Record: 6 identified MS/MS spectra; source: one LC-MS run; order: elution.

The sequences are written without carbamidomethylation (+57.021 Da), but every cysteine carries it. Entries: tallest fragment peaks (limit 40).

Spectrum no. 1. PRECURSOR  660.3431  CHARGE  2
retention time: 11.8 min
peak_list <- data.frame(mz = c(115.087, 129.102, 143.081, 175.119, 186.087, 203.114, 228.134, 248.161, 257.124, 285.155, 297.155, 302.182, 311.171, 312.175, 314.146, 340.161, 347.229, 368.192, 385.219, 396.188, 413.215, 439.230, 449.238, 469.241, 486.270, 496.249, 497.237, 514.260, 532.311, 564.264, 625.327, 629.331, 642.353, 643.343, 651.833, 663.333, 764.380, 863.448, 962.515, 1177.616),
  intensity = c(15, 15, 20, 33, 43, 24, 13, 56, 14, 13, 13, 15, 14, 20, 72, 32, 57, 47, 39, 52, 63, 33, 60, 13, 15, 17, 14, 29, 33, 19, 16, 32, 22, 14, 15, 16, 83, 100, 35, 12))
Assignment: AAGGTVVTVDHHR, probability 99%
Explained peaks:
m/z 175.119: y1
m/z 312.175: y2
m/z 449.238: y3
m/z 564.264: y4
m/z 663.333: y5
m/z 764.380: y6
m/z 863.448: y7
m/z 962.515: y8
m/z 1177.616: y11
m/z 143.081: b2
m/z 257.124: b4
m/z 340.161: b5-H2O
m/z 439.230: b6-H2O
m/z 115.087: a2
m/z 651.833: p-NH3^2
m/z 186.087: internal-AGG

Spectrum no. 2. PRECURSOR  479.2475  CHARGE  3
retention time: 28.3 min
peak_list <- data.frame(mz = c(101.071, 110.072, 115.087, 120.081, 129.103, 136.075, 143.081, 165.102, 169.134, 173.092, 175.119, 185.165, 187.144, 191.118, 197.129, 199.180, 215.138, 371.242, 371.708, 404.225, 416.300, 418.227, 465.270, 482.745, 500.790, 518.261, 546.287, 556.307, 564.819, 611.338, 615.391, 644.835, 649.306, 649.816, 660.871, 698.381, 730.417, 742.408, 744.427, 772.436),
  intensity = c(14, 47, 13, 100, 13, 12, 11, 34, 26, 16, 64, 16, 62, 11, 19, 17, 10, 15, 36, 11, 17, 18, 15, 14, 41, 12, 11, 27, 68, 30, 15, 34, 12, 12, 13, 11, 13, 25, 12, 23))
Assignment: FCQAGMITRPVR, probability 99%
Explained peaks:
m/z 175.119: y1
m/z 371.242: y3
m/z 465.270: y8^2
m/z 500.790: y9^2
m/z 564.819: y10^2
m/z 644.835: y11^2
m/z 556.307: y10-NH3^2
m/z 101.071: imm(Q)
m/z 120.081: imm(F)

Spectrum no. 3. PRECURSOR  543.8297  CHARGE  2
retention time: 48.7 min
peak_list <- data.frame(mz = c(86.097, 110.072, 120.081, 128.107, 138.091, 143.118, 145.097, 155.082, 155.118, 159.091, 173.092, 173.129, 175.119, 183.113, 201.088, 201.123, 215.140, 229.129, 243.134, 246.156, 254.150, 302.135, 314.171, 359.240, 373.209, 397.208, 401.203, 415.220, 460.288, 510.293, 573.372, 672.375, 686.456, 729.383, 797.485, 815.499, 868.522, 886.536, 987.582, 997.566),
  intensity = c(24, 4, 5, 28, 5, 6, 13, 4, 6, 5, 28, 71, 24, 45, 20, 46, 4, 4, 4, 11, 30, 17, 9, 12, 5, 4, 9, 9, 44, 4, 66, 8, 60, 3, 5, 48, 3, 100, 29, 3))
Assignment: VTAELLTLAR, probability 99%
Explained peaks:
m/z 175.119: y1
m/z 246.156: y2
m/z 359.240: y3
m/z 460.288: y4
m/z 573.372: y5
m/z 686.456: y6
m/z 815.499: y7
m/z 886.536: y8
m/z 987.582: y9
m/z 201.123: b2
m/z 401.203: b4
m/z 229.129: y2-NH3
m/z 797.485: y7-H2O
m/z 868.522: y8-H2O
m/z 183.113: b2-H2O
m/z 254.150: b3-H2O
m/z 173.129: a2
m/z 373.209: a4
m/z 145.097: internal-TA-CO
m/z 155.082: internal-TA-H2O
m/z 173.092: internal-TA
m/z 201.088: internal-AE
m/z 215.140: internal-LT
m/z 243.134: internal-EL
m/z 302.135: internal-TAE
m/z 314.171: internal-AEL
m/z 415.220: internal-TAEL
m/z 86.097: imm(L/I)

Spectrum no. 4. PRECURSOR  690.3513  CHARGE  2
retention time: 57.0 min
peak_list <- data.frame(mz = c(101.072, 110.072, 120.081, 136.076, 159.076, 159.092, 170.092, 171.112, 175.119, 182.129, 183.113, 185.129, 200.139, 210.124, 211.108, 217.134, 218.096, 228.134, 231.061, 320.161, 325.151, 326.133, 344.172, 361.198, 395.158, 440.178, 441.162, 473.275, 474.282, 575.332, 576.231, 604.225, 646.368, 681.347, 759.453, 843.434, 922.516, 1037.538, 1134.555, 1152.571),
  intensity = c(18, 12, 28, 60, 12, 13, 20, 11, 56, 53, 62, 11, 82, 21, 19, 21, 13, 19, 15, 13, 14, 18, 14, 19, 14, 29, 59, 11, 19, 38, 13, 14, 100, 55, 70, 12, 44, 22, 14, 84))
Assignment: QVDDYLATLWR, probability 99%
Explained peaks:
m/z 175.119: y1
m/z 361.198: y2
m/z 474.282: y3
m/z 575.332: y4
m/z 646.368: y5
m/z 759.453: y6
m/z 922.516: y7
m/z 1037.538: y8
m/z 1152.571: y9
m/z 228.134: b2
m/z 344.172: y2-NH3
m/z 1134.555: y9-H2O
m/z 210.124: b2-H2O
m/z 211.108: b2-NH3
m/z 325.151: b3-H2O
m/z 326.133: b3-NH3
m/z 440.178: b4-H2O
m/z 441.162: b4-NH3
m/z 604.225: b5-NH3
m/z 101.072: a1
m/z 200.139: a2
m/z 681.347: p-H2O^2
m/z 185.129: internal-LA
m/z 231.061: internal-DD
m/z 136.076: imm(Y)
m/z 159.092: imm(W)

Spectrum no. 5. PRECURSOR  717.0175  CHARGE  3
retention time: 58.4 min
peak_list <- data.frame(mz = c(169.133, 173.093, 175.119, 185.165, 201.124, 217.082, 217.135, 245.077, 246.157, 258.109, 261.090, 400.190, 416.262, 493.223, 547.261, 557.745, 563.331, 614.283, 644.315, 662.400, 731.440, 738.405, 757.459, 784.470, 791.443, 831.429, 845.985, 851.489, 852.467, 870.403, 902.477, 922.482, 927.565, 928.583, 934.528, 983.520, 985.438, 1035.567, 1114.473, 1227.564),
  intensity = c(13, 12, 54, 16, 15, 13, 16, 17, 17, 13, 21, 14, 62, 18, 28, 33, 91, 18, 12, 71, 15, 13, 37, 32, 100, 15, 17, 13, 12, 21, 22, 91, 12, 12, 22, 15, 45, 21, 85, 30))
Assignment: AGDRFPPEDELMEVFGIAR, probability 99%
Explained peaks:
m/z 175.119: y1
m/z 246.157: y2
m/z 416.262: y4
m/z 563.331: y5
m/z 662.400: y6
m/z 791.443: y7
m/z 922.482: y8
m/z 1035.567: y9
m/z 400.190: b4
m/z 547.261: b5
m/z 644.315: b6
m/z 870.403: b8
m/z 985.438: b9
m/z 493.223: b9^2
m/z 1114.473: b10
m/z 557.745: b10^2
m/z 1227.564: b11
m/z 614.283: b11^2
m/z 217.082: internal-ED-CO
m/z 245.077: internal-ED
m/z 261.090: internal-ME

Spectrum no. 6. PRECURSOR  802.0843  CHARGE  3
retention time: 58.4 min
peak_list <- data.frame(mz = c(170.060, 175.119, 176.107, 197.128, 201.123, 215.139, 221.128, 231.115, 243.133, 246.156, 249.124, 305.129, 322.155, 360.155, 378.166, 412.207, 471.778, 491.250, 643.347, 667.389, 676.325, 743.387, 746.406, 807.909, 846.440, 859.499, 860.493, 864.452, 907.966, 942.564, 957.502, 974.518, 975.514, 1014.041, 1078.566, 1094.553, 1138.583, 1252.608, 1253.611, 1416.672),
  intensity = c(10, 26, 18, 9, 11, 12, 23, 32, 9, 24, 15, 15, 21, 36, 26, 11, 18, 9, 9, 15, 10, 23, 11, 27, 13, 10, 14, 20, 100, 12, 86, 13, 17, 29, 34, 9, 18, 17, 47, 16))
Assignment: FTEIVSLEAEVEDLQGRLEAR, probability 99%
Explained peaks:
m/z 175.119: y1
m/z 246.156: y2
m/z 471.778: y8^2
m/z 643.347: y11^2
m/z 743.387: y13^2
m/z 807.909: y14^2
m/z 864.452: y15^2
m/z 907.966: y16^2
m/z 957.502: y17^2
m/z 1014.041: y18^2
m/z 1078.566: y19^2
m/z 249.124: b2
m/z 378.166: b3
m/z 491.250: b4
m/z 231.115: b2-H2O
m/z 360.155: b3-H2O
m/z 221.128: a2
m/z 201.123: internal-SL
m/z 215.139: internal-EI-CO
m/z 243.133: internal-EI

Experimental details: Source organism: Frankia alni ACN14a. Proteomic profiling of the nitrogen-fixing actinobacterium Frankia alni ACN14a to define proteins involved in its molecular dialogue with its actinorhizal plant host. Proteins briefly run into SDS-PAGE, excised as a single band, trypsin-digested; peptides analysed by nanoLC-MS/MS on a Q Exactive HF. The peptides result from digestion with trypsin.